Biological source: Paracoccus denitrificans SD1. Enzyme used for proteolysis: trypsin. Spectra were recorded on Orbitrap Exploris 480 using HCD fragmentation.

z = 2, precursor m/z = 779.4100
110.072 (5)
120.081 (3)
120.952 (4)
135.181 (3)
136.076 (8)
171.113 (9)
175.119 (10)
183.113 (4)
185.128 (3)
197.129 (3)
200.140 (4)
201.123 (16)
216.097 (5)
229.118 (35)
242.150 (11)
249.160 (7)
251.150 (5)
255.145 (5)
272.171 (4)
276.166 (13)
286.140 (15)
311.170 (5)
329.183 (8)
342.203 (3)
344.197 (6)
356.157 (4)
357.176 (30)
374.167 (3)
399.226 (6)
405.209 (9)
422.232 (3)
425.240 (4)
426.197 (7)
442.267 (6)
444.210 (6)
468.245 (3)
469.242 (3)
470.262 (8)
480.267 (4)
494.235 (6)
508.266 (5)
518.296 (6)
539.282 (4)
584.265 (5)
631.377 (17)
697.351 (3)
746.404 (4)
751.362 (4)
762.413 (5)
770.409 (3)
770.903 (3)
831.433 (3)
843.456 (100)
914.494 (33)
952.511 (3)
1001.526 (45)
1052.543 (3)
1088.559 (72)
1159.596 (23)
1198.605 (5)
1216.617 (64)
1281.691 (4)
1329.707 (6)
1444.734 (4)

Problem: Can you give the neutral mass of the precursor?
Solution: Take the m/z, subtract 1.00728, multiply what remains by 2, and you get 1556.805 Da.

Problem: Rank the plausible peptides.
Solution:
#1 IDIGASSAPDLLETR - 99%

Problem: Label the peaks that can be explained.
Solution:
ion	m/z
y1	175.119
y2	276.166
y3	405.209
y4	518.296
y5	631.377
y6	746.404
y7	843.456
y7²⁺	422.232
y8	914.494
y9	1001.526
y10	1088.559
y11	1159.596
y12	1216.617
y13	1329.707
y14	1444.734
b2	229.118
b3	342.203
b4	399.226
b5	470.262
y12-H2O	1198.605
b6-H2O	539.282
b8-H2O	697.351
a2	201.123
a5	442.267
p-H2O²⁺	770.409
p-NH3²⁺	770.903
int. IG	171.113
int. GAS	216.097
int. IGA	242.150
int. DIG	286.140
int. IGAS	329.183
int. DIGA	357.176